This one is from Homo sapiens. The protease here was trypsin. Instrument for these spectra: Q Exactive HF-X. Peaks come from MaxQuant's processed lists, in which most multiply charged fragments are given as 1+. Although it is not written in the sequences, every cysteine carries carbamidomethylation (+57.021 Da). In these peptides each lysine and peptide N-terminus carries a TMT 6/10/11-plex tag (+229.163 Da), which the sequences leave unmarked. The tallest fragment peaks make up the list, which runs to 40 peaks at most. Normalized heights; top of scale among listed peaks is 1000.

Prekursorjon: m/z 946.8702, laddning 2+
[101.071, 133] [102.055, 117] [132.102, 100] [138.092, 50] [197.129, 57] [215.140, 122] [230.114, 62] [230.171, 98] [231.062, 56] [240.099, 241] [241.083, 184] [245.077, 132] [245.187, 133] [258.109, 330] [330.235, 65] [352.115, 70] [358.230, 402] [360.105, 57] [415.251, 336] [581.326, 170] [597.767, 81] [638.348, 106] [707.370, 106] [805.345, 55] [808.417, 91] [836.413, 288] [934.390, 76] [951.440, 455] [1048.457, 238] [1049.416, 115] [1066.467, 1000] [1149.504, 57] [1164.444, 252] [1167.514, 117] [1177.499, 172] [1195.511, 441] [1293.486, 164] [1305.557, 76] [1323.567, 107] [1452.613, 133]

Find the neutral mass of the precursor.
1891.726 Da, found by subtracting 1.00728 from the m/z and multiplying the difference by 2.

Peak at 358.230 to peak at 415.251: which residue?
Observed difference: 57.021. Matching residue: glycine (G). Residue mass: 57.021.

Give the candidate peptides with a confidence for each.
QGPS[Phospho]GS[Phospho]EDDEQELL (high)

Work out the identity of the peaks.
b1+ (358.230) | b2+ (415.251) | b9-H3PO4+ (1164.444) | b4-H3PO4+ (581.326) | b10-H3PO4+ (1293.486) | immonium Q (101.071) | y2+ (245.187) | immonium E (102.055) | b8-H3PO4+ (1049.416) | b5-H3PO4+ (638.348) | y1+ (132.102) | intact tag (230.171) | b7-H3PO4+ (934.390) | a1+ (330.235) | internal EDD (360.105) | b6-H3PO4+ (805.345)